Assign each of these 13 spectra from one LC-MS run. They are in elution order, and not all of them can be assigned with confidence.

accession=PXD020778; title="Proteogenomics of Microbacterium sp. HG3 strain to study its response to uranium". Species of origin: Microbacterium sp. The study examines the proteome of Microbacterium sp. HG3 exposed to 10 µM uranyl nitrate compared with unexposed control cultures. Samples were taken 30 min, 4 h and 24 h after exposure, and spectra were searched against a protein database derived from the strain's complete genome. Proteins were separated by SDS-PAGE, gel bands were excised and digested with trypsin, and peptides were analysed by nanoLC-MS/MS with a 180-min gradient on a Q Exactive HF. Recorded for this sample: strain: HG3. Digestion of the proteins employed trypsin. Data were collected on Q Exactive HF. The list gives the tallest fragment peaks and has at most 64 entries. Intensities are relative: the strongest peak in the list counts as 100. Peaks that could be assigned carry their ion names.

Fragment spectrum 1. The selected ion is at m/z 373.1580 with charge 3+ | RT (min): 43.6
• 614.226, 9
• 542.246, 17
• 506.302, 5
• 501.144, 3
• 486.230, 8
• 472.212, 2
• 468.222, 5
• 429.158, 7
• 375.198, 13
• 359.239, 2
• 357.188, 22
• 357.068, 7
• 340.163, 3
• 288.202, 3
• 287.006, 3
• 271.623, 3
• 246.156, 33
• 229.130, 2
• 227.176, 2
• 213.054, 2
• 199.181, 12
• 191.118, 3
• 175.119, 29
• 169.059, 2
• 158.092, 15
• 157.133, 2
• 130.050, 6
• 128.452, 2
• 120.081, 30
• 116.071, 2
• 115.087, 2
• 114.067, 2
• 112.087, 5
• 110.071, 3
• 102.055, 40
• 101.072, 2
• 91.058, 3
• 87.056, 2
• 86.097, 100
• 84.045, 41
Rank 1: not identified

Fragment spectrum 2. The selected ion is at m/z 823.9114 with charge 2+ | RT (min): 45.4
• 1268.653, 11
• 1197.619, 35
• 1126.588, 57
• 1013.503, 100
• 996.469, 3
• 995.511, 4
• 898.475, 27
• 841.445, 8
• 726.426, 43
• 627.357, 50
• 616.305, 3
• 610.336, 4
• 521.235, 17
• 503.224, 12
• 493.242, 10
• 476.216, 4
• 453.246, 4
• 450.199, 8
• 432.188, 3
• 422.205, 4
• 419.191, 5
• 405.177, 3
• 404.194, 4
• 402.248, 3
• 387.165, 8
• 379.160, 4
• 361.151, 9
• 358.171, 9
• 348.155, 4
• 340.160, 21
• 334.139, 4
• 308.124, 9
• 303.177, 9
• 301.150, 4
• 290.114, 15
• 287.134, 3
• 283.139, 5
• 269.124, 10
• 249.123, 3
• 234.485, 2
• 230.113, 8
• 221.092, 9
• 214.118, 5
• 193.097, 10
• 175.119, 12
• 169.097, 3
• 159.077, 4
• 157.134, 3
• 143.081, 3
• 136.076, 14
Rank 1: unidentified
Part of the spectrum fits: GYSAAAINGDVPQVQR (2+, m/z 823.42): y1 175.119, b2 221.092, y2 303.177, b3 308.124, b4 379.160, y3 402.248, b5 450.199, b6 521.235, y5 627.357, y6 726.426, y8 898.475

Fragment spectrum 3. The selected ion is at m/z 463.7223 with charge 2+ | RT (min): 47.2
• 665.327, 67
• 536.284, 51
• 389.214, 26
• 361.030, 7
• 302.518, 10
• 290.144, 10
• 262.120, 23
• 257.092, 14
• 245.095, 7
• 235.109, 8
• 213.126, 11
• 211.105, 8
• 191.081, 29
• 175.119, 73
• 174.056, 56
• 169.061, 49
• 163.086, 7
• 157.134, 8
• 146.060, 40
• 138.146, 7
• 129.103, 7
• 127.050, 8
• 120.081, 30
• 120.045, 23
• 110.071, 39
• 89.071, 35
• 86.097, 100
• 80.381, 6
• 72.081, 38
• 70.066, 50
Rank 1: no confident match

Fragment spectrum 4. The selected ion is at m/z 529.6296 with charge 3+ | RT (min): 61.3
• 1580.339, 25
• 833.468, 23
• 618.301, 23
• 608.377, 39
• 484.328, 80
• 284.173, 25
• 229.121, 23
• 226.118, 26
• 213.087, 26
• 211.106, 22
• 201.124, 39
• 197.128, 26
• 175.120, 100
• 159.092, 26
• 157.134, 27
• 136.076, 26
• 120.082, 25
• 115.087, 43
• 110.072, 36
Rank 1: unknown

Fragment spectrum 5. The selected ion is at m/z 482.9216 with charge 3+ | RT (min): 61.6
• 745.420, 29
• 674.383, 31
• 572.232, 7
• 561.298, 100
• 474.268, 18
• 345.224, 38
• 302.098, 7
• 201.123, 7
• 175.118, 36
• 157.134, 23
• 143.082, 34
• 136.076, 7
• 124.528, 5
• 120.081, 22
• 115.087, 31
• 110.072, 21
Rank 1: none found

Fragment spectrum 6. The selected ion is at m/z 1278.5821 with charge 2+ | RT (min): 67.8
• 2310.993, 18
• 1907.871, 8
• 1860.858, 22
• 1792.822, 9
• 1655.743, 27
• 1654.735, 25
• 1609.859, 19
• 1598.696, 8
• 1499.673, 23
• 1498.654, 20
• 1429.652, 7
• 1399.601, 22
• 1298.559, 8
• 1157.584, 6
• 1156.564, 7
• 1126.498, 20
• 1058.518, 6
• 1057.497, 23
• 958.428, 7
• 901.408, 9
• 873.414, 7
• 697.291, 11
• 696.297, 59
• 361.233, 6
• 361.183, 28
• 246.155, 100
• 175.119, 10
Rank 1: no confident match
Part of the spectrum fits: TLDATFDHGVVTGDTITDGYDDAR (2+, m/z 1278.08): y1 175.119, y2 246.155, y3 361.183, y6 696.297, b8 901.408, b9 958.428, b10 1057.497, y10 1126.498, b11 1156.564, y13 1399.601, b14 1429.652

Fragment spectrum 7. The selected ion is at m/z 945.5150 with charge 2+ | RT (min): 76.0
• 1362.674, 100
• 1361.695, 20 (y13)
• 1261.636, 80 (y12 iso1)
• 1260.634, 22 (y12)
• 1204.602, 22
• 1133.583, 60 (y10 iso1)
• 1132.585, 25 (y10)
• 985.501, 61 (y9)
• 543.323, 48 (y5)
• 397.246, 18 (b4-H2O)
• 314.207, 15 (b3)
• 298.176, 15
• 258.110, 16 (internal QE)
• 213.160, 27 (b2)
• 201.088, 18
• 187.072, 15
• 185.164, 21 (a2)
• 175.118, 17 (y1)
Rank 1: VLTTLTGAFGQQEPTLGR selected as M+1 [0.90]

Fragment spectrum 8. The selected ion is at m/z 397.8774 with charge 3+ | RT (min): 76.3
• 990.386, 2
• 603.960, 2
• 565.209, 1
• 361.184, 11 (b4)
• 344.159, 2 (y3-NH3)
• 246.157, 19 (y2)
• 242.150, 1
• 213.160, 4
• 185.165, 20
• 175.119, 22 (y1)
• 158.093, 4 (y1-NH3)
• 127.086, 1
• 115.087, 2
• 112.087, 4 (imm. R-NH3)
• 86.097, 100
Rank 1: AFAAGRKEDAR [0.65] / none of these [0.35]

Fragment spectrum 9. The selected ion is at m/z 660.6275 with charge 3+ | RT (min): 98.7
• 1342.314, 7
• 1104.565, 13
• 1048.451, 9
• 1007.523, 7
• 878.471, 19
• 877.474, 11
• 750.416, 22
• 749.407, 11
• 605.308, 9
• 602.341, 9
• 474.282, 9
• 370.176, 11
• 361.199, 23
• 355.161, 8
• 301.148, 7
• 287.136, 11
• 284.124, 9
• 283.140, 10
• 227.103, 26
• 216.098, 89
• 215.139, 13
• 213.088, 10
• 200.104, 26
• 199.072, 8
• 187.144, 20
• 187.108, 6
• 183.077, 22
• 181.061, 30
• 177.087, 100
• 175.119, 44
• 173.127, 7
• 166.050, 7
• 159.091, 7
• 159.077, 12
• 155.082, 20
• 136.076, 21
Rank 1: none found
Part of the spectrum fits: AQTLEEFGPEQFQLWR (3+, m/z 660.33): y1 175.119, b2 200.104, b3 301.148, y2 361.199, y3 474.282, y4 602.341, y5 749.407, y6 877.474

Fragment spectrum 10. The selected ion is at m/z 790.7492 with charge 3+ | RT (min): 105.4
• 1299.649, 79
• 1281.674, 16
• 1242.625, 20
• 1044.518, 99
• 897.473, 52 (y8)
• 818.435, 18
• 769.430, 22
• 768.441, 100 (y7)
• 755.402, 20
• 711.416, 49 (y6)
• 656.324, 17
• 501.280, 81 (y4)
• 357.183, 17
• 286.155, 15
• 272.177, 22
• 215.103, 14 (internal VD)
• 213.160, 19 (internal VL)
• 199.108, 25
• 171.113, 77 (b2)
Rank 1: GLSM[+15.9949]VDGVVLLVDASEGPLPQTR selected as M+1 [0.30] / LGAQVIWVM[+15.9949]GNHDERVAFRR [0.10] / none of these [0.60]

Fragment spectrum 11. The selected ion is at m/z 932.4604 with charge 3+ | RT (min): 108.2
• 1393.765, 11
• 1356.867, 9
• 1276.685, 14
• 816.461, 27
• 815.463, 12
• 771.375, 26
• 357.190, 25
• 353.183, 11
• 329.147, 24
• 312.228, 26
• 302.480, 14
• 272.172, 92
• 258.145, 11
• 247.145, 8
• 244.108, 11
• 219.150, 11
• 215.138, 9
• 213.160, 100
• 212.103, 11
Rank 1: unidentified

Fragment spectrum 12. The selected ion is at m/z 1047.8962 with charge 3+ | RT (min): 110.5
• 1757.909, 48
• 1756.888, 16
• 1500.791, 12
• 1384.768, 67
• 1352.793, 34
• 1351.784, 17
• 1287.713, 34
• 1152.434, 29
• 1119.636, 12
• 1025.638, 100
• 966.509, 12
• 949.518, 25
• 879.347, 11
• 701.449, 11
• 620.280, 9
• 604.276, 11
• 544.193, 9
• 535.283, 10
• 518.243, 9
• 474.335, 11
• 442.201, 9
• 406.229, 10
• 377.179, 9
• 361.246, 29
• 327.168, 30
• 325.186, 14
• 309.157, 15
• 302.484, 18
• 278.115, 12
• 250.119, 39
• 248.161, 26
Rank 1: none found
Part of the spectrum fits: GSSVEFALGFSHPVLIDPPAGITLTVEGTTK (3+, m/z 1047.56): y2 248.161, y4 406.229, y9 949.518, y13 1287.713, y14 1384.768, b17 1756.888

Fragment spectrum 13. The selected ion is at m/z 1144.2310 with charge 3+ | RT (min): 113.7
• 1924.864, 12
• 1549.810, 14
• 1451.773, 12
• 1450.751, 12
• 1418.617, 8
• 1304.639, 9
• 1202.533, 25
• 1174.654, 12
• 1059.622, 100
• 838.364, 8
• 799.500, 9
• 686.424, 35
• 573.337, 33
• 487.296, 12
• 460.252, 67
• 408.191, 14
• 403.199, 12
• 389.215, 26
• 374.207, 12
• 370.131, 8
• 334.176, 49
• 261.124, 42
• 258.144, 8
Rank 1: none found